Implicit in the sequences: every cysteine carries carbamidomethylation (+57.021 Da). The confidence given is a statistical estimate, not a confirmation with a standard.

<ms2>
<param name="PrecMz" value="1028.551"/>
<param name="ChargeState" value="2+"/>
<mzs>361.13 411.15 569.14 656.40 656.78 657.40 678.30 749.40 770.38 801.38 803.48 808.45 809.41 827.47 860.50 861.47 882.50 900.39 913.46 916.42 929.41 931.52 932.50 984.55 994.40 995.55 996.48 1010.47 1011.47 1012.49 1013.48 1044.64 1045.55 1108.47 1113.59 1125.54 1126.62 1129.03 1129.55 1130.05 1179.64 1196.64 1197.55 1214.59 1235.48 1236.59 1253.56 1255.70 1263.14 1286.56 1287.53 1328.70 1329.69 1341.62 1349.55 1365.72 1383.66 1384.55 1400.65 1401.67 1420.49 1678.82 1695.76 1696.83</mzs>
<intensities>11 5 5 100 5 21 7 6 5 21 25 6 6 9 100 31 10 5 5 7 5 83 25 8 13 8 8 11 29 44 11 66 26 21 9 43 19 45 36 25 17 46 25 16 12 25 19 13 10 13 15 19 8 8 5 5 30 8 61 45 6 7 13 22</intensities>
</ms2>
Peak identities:
361.13 y3 +DVK
656.40 y6 +PVV
803.48 y7 +F
860.50 y8 +G
931.52 y9 +A
1044.64 y10 +I
1214.59 y12 +GI
1328.70 y13 +N
1012.49 b10
1125.54 b11 +I
1196.64 b12 +A
1253.56 b13 +G
1400.65 b14 +F
1695.76 b17 +PVV
913.46 y9-18
882.50 b9-17
994.40 b10-18
1108.47 b11-17
1179.64 b12-17
1236.59 b13-17
1383.66 b14-17
1678.82 b17-17
984.55 a10
861.47 y8 iso1
932.50 y9 iso1
995.55 b10-18 iso1
1013.48 b10 iso1
1045.55 y10 iso1
1126.62 b11 iso1
1197.55 b12 iso1
1329.69 y13 iso1
1384.55 b14-17 iso1
1401.67 b14 iso1
Rank 1: GVEEALENGIIAGFPVVDVK [strong]
Modifications: none; Formula: C93H150N22O30; From protein: Elongation factor G (fusA, A0A1E7YXP9); Location: 551-570

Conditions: The sample comes from Acidithiobacillus caldus. Part of a biomining project studying planktonic and mineral-attached (biofilm) cells of acidophilic bacteria during chalcopyrite bioleaching, alone or in combinations and inoculation orders. This dataset holds proteomes of planktonic Acidithiobacillus caldus cells. Cells pelleted, proteins acetone-precipitated, urea/thiourea dissolved, reduced, alkylated, digested with LysC and trypsin, STAGE-tip cleanup; nanoUPLC HSS T3 C18, 180 min gradient, LTQ Orbitrap Elite positive mode, CID ion-trap MS/MS. The proteins underwent trypsin digestion. For these measurements the instrument was LTQ Orbitrap Elite. Fragment tolerance: 0.5 m/z.